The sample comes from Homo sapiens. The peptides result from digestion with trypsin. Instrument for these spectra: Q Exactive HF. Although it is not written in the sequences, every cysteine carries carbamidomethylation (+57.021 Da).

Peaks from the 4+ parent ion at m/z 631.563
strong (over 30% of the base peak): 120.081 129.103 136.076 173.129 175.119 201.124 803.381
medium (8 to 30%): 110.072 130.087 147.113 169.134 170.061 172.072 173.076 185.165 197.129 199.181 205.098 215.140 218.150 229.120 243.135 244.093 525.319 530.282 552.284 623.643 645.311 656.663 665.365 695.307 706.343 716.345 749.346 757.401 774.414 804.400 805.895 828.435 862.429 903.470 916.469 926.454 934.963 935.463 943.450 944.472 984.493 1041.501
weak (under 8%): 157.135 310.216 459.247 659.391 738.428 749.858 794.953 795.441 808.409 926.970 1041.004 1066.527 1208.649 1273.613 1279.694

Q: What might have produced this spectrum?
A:
1. SLLENDQLLSHGGQDLSADAFHR | 99%

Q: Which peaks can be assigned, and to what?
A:
  110.072 Imm-H
  120.081 Imm-F
  173.129 a2
  175.119 y1
  201.124 b2
  215.140 internal-LE-CO
  229.120 internal-DL
  243.135 internal-LE
  244.093 internal-EN
  459.247 y3
  530.282 y4
  645.311 y5
  716.345 y6
  749.346 y14++
  803.381 y7
  804.400 b15++
  805.895 y15++
  862.429 y16++
  916.469 y8
  926.454 y17++
  1041.004 y19++
  1041.501 y19++ 13C
  1273.613 y12

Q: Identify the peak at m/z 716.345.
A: m/z: 716.345 | Ion: y6 | Description: the last 6 residues (ADAFHR), charge 1+

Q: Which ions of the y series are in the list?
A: y1, y3, y4, y5, y6, y7, y8, y12, y14, y15, y16, y17 and y19.

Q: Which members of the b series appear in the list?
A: b2 and b15.

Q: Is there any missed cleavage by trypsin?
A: There are none.